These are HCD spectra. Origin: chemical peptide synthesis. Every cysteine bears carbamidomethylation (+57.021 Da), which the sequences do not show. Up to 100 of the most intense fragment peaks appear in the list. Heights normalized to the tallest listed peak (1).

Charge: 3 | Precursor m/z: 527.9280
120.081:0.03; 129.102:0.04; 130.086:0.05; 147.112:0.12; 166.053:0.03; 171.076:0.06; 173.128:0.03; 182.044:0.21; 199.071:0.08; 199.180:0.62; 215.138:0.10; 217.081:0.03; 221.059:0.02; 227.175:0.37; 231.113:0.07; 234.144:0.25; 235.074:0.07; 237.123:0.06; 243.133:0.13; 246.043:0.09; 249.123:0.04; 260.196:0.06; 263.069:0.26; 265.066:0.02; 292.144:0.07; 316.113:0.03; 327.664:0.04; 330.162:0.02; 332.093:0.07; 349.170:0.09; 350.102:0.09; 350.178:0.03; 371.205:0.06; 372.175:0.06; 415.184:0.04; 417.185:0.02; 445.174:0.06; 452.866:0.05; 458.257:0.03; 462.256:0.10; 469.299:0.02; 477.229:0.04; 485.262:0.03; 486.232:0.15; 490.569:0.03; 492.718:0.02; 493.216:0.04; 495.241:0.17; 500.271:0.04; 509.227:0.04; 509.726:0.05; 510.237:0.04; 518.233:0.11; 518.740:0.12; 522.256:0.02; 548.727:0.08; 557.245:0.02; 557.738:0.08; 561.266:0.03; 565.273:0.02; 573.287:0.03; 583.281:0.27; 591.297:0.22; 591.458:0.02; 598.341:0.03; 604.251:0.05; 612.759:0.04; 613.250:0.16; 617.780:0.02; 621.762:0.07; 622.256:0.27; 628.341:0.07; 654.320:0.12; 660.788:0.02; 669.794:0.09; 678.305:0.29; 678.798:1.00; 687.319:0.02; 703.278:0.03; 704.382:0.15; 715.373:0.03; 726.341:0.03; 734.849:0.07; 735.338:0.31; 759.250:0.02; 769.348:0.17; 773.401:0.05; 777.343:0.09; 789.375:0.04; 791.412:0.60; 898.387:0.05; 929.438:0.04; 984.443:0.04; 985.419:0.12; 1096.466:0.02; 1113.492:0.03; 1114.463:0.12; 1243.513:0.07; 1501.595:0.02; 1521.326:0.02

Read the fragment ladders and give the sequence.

A neutral mass of 1580.762 Da follows from the precursor at m/z 527.9280 with charge 3+.

Start at 19.018 (water plus a proton) and follow the y series from the C-terminus:
y1 147.112: +128.094 = K
y2 234.144: +87.032 = S
y3 371.205: +137.061 = H
y4 486.232: +115.027 = D
y5 583.281: +97.049 = P
y6 654.320: +71.039 = A
y7 769.348: +115.028 = D
y9 984.443: +215.095 = a gap that fits N + T, or Q + S (order open)
y10 1113.492: +129.049 = E
The last y ion falls 468.28 short of MH+, which corresponds to a gap of unknown composition

The b series goes from the N-terminus, and its starting value is a proton (1.007):
b2 227.175: +226.168 = a mass that would fit L/I + L/I
b4 469.299: +242.124 = a gap that fits E + L/I, or K + N (order open)
b5 598.341: +129.042 = E

Sequence with mass gaps: <gap 226.168><gap 242.124>E<gap 215.095>DAPDHSK.

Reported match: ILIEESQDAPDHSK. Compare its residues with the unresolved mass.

226.168: IL, 226.168 by calculation
242.124: IE, 242.127 by calculation
215.095: SQ, 215.091 by calculation
Total: 1580.768 Da calculated, 1580.762 Da from the precursor.

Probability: 0.99
Peak labels:
a2: 199.180
b2: 227.175
y12++: 678.305
y5: 583.281
y2: 234.144
y7: 769.348
y11-NH3++: 613.250
y4: 486.232
y1: 147.112
y6: 654.320
y12-NH3++: 669.794
y10-NH3++: 548.727
y11++: 621.762
y5++: 292.144
y13++: 734.849
IEE internal: 372.175
y3: 371.205
y1-NH3: 130.086
y6++: 327.664
y1-H2O: 129.102
y9: 984.443
y11-H2O++: 612.759
y10: 1113.492
b5: 598.341
LIEE internal: 485.262
y13-NH3++: 726.341
b4: 469.299
y9++: 492.718
parent-NH3+++: 522.256
y10++: 557.245
y10-NH3: 1096.466
y5-H2O: 565.273